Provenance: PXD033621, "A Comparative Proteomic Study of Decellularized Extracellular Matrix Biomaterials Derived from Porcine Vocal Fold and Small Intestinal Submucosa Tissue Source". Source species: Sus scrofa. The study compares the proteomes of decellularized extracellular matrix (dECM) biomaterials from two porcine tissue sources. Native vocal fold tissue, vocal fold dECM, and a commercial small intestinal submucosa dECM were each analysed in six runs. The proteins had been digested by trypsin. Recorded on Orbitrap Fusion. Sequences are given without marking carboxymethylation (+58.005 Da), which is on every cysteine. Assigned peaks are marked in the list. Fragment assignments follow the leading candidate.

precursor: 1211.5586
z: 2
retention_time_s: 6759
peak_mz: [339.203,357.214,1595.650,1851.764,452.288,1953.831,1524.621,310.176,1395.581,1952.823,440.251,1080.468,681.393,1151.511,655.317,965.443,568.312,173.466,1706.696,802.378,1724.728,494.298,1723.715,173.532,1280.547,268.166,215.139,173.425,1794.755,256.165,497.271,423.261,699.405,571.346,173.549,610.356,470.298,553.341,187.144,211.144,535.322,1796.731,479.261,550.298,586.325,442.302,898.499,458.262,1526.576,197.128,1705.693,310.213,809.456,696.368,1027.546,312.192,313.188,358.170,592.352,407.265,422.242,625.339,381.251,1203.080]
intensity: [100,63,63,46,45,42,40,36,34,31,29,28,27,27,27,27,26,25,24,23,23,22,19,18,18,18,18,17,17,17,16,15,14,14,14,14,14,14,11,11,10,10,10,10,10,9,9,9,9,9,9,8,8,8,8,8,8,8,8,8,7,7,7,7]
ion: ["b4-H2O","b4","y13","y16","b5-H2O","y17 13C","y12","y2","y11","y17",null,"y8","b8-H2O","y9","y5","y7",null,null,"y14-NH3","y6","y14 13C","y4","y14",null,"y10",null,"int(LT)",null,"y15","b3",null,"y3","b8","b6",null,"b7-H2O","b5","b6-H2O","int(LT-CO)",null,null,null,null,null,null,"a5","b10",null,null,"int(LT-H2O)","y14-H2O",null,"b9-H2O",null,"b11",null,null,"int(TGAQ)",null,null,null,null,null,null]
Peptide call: AALTITGAQAEDEADYFCALYK
How sure: confident
Modified residues: only the fixed ones; Calculated mass: 2421.1046 Da; Error: -0.8 ppm; Matched intensity: 75%; Backbone bonds with an ion: 18 of 21; Order not shown by the fragments: A1-L3, Y21-K22